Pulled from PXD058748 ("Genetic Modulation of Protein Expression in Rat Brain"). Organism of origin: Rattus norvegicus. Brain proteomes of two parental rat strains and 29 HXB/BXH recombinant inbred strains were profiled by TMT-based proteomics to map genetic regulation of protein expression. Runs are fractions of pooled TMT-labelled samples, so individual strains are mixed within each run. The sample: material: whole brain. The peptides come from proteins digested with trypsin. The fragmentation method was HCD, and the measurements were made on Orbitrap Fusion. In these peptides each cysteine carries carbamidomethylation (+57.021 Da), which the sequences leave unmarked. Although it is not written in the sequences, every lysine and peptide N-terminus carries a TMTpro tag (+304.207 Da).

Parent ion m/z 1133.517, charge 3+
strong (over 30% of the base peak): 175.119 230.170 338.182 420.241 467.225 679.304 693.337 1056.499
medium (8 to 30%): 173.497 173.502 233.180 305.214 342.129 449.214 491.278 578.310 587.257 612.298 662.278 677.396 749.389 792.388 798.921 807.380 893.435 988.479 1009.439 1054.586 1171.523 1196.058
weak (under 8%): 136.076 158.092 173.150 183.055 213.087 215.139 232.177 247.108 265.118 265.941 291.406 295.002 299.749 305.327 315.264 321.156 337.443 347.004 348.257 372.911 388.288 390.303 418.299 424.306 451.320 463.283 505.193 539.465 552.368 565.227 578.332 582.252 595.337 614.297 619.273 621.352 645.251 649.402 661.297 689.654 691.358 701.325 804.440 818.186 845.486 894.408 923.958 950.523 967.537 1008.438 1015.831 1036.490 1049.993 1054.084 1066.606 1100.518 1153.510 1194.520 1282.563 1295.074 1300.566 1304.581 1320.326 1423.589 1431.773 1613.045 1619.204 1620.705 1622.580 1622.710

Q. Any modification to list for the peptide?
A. No modification to report.

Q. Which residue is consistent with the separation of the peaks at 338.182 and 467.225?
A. The two peaks differ by 129.043; this matches glutamate (E), residue mass 129.043.

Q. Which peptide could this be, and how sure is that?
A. DASDNSDGQNDENKEDYTIPDEYR
Confidence: 0.99

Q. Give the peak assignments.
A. 136.08: immonium Y | 158.09: y1-NH3 | 175.12: y1 | 213.09: internal PD | 215.14: internal TI | 247.11: internal YT-H2O | 265.12: internal YT | 305.21: tag ion | 321.16: y2-NH3 | 338.18: y2 | 342.13: internal PDE | 420.24: b1 | 449.21: y3-H2O | 463.28: a2 | 467.23: y3 | 491.28: b2 | 505.19: internal PDEY | 565.23: y4-NH3 | 578.31: b3 | 582.25: y4 | 661.30: y5-H2O | 662.28: y5-NH3 | 679.30: y5 | 693.34: b4 | 792.39: y6 | 807.38: b5 | 893.44: y7 | 894.41: b6 | 923.96: y12²⁺ | 988.48: y13²⁺ | 1009.44: b7 | 1049.99: b14²⁺ | 1056.50: y8 | 1153.51: y9-H2O | 1171.52: y9 | 1194.52: b9 | 1282.56: y10-H2O | 1295.07: b18-H2O²⁺ | 1300.57: y10 | 1423.59: b11